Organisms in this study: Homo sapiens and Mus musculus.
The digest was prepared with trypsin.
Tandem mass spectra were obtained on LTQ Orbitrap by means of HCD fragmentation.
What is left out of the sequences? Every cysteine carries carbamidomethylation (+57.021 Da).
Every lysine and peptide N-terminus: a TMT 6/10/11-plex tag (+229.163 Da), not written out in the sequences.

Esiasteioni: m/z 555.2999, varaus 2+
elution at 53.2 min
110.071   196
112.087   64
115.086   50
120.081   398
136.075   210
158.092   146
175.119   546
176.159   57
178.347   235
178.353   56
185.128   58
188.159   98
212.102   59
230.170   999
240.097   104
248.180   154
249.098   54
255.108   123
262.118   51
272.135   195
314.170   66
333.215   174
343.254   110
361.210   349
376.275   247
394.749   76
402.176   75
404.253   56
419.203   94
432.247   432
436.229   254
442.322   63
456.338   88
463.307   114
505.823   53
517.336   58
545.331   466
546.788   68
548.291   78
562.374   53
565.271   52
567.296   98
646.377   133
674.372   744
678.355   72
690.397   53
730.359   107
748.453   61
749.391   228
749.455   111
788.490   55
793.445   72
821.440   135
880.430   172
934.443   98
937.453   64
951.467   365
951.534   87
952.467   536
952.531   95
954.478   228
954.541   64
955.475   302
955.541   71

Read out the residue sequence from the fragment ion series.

The precursor m/z of 555.2999 at charge 2+ translates to a neutral mass of 1108.585 Da.

y ions, from the C-terminus, starting at water plus a proton (19.018):
y1 175.119: +156.101 = R
y3 436.229: +261.110 = tentatively F + N, order unknown
y4 565.271: +129.042 = E
y5 678.355: +113.084 = L/I
y6 749.391: +71.036 = A
Remaining mass between the last y ion and MH+: 360.20 = M with the terminal +229.16

Here is the b series, read from the N-terminus and starting from a proton (1.007):
b1 361.210: +360.203 = M with the terminal +229.16
b2 432.247: +71.037 = A
b3 545.331: +113.084 = L/I
b4 674.372: +129.041 = E
b5 821.440: +147.068 = F
(MH+ - H2O) less the final b ion: 270.14 = tentatively N + R, order unknown

From b 821.440, y 175.119 and the neutral mass: 114.04 = N

Sequence matched: MALEFNR (theoretical mass 1108.590 Da). These steps cannot tell L from I.

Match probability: 99%
Peak annotations:
mz,ion
112.09,imm R-NH3
120.08,imm F
158.09,y1-NH3
175.12,y1
185.13,AL internal
230.17,cleaved tag
262.12,FN internal
272.14,y2-NH3
314.17,ALE internal
333.22,a1
361.21,b1
404.25,a2
419.20,y3-NH3
432.25,b2
436.23,y3
517.34,a3
545.33,b3
546.79,p-NH3++
565.27,y4
646.38,a4
674.37,b4
678.36,y5
749.39,y6
793.45,a5
821.44,b5